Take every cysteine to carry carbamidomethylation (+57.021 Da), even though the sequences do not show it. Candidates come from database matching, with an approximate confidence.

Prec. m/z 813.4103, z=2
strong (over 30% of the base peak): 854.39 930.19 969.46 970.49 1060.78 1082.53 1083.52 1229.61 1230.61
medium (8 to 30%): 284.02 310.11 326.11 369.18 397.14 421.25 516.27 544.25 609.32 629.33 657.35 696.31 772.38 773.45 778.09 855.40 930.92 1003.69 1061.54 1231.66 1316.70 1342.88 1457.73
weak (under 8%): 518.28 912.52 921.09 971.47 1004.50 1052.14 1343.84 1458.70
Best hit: APDIFLDGTSGLEYK, probability 99%
Modifications: none
Elemental formula: C74H112N16O25
Monoisotopic mass: 1624.7985 Da
Precursor error: +4.7 ppm
Matched intensity: 71%
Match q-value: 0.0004
Protein's organism: Mesomycoplasma hyopneumoniae
Observed mass: 1624.806 Da
Residues whose order the peaks leave open: G8-T9, G11-E13, Y14-K15
Marked peaks:
969.46	y9
1082.53	y10
1229.61	y11
854.39	y8
1083.52	y10 isotope
1230.61	y11 isotope
970.49	y9 isotope
855.40	y8 isotope
772.38	b7
696.31	y6
778.09	y14^2+
369.18	a4
544.25	b5
284.02	b3
657.35	b6
397.14	b4
516.27	a5
773.45	b7 isotope
609.32	y5
629.33	a6
310.11	y2
1316.70	b13
1457.73	y13
421.25	y3-H2O
1458.70	y13 isotope
912.52	b9-H2O

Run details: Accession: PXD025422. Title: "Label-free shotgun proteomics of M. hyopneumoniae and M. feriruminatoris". Organisms in this study: Mesomycoplasma hyopneumoniae 232 and Mycoplasma feriruminatoris. Washed cell pellets lysed in urea or SDS (FASP) buffer, reduced, alkylated, digested with Lys-C then trypsin, C18 desalted; nanoLC C18 120 min gradient on LTQ-Orbitrap Velos Pro, positive DDA top-20 CID. Recorded for this sample: strain: 232; material: cells; medium: Hayflick medium without glucose with 0.5% sodium pyruvate; time: 48 h growth. Proteins were subjected to digestion with trypsin. The spectra come from LTQ Orbitrap Velos, and fragmentation was by CID. Expect fragment mass errors of up to 0.5 m/z.